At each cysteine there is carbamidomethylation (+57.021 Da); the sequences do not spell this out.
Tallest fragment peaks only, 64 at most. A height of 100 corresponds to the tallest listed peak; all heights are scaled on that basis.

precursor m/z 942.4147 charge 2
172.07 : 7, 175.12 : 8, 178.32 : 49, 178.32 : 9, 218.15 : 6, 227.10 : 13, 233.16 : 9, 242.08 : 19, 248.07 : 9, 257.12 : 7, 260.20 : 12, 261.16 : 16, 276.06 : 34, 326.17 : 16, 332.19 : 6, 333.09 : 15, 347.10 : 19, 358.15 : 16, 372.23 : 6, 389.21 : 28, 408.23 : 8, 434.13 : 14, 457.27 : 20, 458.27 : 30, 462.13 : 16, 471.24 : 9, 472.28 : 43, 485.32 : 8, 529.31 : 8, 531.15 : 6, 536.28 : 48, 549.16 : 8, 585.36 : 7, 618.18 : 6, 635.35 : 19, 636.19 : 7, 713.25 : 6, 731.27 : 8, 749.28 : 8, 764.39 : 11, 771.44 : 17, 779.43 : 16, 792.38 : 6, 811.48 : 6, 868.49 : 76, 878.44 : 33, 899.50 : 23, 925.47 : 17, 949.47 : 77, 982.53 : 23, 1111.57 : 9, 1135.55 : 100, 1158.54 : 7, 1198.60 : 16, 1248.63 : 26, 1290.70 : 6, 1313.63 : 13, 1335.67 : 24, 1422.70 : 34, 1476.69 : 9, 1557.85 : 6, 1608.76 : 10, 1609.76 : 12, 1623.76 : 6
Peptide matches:
1. DCGESSLWANEVFGNAK | 99%
Modifications: only the fixed ones
Calculated mass: 1882.8156 Da
Matched intensity: 51%
Backbone bonds with an ion: 14 of 16
Neutral mass: 1882.815 Da
Stretches of unproven order: D1-C2, A16-K17
Peak assignments: y2 218.15; y3 332.19; y4 389.21; y5 536.28; y6 635.35; y7 764.39; y8 878.44; y9 949.47; y10 1135.55; y11 1248.63; y12 1335.67; y13 1422.70; y15 1608.76; b2 276.06; b3 333.09; b4 462.13; b5 549.16; b6 636.19; b7 749.28; b5-H2O 531.15; b6-H2O 618.18; b7-H2O 731.27; a2 248.07; a4 434.13; int(GN) 172.07; int(CGE) 347.10; y15 iso1 1609.76

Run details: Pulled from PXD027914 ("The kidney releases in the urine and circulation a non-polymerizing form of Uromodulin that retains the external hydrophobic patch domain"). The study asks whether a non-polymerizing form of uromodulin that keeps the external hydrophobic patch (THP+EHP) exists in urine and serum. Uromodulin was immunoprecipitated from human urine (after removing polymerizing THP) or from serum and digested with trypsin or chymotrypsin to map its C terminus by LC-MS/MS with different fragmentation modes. Sample details: organism: Homo sapiens; method: Orbitrap Fusion Lumos, trypsin digest, EThcD. The proteins were cleaved with trypsin. Precursors were fragmented using HCD.